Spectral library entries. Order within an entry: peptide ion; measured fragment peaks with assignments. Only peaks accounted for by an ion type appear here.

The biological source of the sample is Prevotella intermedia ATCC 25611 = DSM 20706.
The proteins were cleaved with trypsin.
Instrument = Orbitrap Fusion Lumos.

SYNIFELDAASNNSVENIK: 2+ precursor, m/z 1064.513
120.080	132	imm(F)
129.102	113	y1-H2O
130.086	108	y1-NH3
136.075	146	imm(Y)
147.112	207	y1
187.108	55	internal-SV
200.139	383	internal-NI-CO
201.123	57	internal-LD-CO
223.107	517	a2
228.134	233	internal-NI
229.118	61	internal-LD
249.123	98	internal-FE-CO
251.103	461	b2
260.197	120	y2
261.160	57	internal-IF
277.118	186	internal-FE
278.114	171	internal-YN
337.151	123	a3
343.162	57	internal-VEN
347.135	79	b3-H2O
357.213	56	y3-NH3
365.145	999	b3
374.240	251	y3
375.202	67	internal-NIF
390.203	139	internal-IFE
450.235	165	a4
460.219	85	b4-H2O
478.230	240	b4
485.272	143	y4-H2O
503.283	391	y4
504.244	89	internal-NIFE
602.352	117	y5
689.382	150	y6
736.330	65	b6-H2O
737.317	75	b6-NH3
754.341	81	b6
803.426	157	y7
917.468	169	y8
1004.501	406	y9
1058.510	58	y10-NH3
1075.537	277	y10
1146.575	322	y11
1244.573	94	y12-NH3
1261.602	339	y12
1374.684	226	y13
1485.713	71	y14-H2O
1503.720	212	y14
1650.794	185	y15
Reliability: high

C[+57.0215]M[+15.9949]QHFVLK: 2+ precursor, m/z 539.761
84.081	355	imm(K-NH3)
86.097	599	imm(L/I)
110.072	192	imm(H)
120.081	212	imm(F)
129.103	999	y1-H2O
130.087	349	y1-NH3
133.044	115	a1
147.114	663	y1
260.199	413	y2
359.267	82	y3
360.636	97	b5++
410.168	67	b6++
506.337	170	y4
507.767	360	precursor-CH4SO++
545.200	96	a4
573.194	140	b4
643.399	177	y5
720.267	197	b5
755.333	130	b6-CH4SO
771.455	117	y6
819.336	221	b6
868.420	152	b7-CH4SO
Reliability: high